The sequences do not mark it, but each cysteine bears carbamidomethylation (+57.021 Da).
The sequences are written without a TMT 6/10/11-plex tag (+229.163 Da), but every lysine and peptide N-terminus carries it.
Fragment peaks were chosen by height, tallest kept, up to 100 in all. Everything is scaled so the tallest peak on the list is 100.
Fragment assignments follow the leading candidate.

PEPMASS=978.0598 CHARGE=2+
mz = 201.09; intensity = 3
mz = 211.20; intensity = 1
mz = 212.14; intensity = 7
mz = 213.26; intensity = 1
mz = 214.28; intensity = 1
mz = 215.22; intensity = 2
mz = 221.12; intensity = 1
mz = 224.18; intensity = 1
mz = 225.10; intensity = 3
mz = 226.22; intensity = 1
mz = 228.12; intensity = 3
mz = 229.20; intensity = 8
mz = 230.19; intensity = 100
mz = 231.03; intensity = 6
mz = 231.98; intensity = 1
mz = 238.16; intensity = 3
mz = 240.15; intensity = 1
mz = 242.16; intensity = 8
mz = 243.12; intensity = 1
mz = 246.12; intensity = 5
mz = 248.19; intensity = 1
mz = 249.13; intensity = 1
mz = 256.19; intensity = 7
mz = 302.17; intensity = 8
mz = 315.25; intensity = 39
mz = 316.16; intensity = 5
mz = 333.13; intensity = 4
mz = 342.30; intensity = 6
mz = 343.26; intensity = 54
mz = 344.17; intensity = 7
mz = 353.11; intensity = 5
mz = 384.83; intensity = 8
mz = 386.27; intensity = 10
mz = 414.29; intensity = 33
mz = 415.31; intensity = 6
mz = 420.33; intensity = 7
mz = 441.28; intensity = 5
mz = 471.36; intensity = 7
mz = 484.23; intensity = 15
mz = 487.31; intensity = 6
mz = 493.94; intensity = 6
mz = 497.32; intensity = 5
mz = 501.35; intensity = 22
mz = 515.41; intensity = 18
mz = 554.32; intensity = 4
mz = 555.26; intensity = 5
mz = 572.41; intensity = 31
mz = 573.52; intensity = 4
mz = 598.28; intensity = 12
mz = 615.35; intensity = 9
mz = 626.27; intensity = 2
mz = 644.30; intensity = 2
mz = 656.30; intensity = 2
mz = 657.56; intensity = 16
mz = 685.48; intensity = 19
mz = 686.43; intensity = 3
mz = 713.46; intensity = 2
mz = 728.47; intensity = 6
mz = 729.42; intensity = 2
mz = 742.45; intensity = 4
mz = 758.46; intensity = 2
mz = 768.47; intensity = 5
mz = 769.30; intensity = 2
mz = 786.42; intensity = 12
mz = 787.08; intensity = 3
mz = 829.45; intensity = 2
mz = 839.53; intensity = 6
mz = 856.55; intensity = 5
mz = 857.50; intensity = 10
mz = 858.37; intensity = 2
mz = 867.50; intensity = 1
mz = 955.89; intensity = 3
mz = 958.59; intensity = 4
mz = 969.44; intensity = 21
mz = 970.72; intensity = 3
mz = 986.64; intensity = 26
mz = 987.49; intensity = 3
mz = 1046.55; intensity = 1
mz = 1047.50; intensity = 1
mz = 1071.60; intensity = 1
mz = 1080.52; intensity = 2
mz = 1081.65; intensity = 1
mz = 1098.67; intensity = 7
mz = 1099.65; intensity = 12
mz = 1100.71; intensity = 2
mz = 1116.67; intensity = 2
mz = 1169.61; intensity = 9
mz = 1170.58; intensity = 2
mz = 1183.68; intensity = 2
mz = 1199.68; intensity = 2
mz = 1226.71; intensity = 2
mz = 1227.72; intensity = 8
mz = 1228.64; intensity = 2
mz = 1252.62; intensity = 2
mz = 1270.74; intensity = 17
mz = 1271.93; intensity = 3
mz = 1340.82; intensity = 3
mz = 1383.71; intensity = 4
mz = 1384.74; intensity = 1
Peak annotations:
  246.12 y2 +AR
  333.13 y3 +S
  501.35 y5 +PA
  615.35 y6 +N
  728.47 y7 +L
  856.55 y8 +Q
  1098.67 y10 +EL
  1169.61 y11 +A
  1270.74 y12 +T
  1383.71 y13 +I
  343.26 b1 +L
  414.29 b2 +A
  515.41 b3 +T
  572.41 b4 +G
  685.48 b5 +I
  786.42 b6 +T
  857.50 b7 +A
  986.64 b8 +E
  1099.65 b9 +L
  1227.72 b10 +Q
  1340.82 b11 +L
  228.12 y2-H2O
  229.20 y2-NH3
  484.23 y5-NH3
  598.28 y6-NH3
  497.32 b3-H2O
  554.32 b4-H2O
  768.47 b6-H2O
  315.25 a1
  487.31 a3
  657.56 a5
  829.45 a7
  958.59 a8
  386.27 a2 or y4-H2O
  415.31 b2 M+1
  573.52 b4 M+1
  686.43 b5 M+1
  729.42 y7 M+1
  769.30 b6-H2O M+1
  858.37 b7 M+1
  987.49 b8 M+1
  1100.71 b9 M+1
  1170.58 y11 M+1
  1228.64 b10 M+1
  1271.93 y12 M+1
  1384.74 y13 M+1
Matches:
* LATGITAELQLNPASAR 99%
Mods: only the fixed ones | Molecular formula: C82[13C]4H148N23[15N]O27 | Theoretical neutral mass: 1954.1050 Da | Mass error: +0.0 ppm | Share of listed intensity explained: 62% | Bonds covered: 14 of 16 | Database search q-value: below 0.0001 | Taxon: Mus musculus | Measured neutral mass: 1954.105 Da | Residues the ladder does not order: P13-A14, A16-R17

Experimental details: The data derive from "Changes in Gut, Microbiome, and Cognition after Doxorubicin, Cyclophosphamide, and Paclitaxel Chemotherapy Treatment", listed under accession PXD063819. Sample source (organism): Mus musculus. Protease: trypsin. Instrument: Orbitrap Eclipse. Fragment m/z values are accurate only to about 0.5.